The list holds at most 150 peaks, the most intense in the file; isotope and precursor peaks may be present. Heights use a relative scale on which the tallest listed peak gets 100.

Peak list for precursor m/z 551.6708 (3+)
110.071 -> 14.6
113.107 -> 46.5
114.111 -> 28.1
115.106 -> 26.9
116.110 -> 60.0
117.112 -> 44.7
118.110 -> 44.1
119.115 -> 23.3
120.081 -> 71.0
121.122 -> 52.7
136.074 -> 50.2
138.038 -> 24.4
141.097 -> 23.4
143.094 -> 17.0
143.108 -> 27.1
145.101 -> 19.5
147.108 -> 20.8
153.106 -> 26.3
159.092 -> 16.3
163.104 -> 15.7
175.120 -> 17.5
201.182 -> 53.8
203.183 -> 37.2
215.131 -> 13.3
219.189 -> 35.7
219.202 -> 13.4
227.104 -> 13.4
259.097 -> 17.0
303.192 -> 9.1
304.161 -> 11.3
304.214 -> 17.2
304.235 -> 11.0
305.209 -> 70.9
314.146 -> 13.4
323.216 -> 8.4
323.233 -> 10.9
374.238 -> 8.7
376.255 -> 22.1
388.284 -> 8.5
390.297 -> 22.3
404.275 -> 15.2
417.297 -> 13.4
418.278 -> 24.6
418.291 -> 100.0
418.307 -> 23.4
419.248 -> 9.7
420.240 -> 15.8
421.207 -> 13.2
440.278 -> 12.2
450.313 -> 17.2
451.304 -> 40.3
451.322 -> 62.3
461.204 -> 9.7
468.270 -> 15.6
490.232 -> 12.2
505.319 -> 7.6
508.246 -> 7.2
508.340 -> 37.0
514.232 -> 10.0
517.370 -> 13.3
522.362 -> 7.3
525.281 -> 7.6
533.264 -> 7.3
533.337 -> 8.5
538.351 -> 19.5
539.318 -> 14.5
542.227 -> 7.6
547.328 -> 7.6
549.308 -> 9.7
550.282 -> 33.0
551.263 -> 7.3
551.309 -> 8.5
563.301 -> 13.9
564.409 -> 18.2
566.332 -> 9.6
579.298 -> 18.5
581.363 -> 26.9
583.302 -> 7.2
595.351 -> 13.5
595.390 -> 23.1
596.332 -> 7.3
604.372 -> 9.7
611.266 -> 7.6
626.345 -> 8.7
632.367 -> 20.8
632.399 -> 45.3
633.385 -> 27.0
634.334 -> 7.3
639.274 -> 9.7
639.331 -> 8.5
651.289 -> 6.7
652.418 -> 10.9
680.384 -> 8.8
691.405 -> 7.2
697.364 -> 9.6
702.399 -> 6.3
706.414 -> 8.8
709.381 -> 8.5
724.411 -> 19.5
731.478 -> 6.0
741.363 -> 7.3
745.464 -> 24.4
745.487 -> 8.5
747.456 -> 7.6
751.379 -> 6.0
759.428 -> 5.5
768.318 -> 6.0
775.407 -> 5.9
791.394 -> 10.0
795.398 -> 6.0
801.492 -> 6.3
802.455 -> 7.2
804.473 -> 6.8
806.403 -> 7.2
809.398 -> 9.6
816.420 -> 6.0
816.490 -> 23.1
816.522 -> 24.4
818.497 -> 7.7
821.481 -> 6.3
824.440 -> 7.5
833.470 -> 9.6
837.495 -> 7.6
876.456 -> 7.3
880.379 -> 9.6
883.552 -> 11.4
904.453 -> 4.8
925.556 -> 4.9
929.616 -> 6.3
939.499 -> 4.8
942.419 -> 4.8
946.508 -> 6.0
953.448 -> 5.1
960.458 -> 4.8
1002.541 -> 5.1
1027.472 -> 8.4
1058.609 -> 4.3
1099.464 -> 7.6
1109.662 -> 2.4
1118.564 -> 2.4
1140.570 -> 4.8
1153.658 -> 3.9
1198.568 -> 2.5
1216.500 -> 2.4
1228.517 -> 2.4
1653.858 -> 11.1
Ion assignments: 451.32: y1, 508.34: y2, 724.41: y4, 837.50: y5, 419.25: y5++, 418.29: b1, 517.37: b2, 632.40: b3, 745.49: b4, 816.52: b5, 929.62: b6, 706.41: y4-H2O, 390.30: a1, 113.11: reporter ion, 114.11: reporter ion, 115.11: reporter ion, 116.11: reporter ion, 117.11: reporter ion, 118.11: reporter ion, 119.12: reporter ion, 121.12: reporter ion
ID: [+304.2054]-LVDLALESGK[+304.2054], probability 99%
Intensity explained: 29%
Bond coverage: 8 of 9
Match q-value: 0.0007
Neutral mass: 1651.991 Da
Residues whose order the peaks leave open: E7-S8

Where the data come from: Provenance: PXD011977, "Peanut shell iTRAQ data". The sample under study is from Arachis hypogaea. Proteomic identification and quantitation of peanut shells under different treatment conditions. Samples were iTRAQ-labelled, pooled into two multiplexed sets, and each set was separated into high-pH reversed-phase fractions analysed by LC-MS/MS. Recorded for this sample: run type: fraction series; material: shell; extract: high-pH reversed-phase peptide fraction; itraq channels: mixed treatment conditions. The peptides result from digestion with trypsin. Note that the instrument was TripleTOF 5600.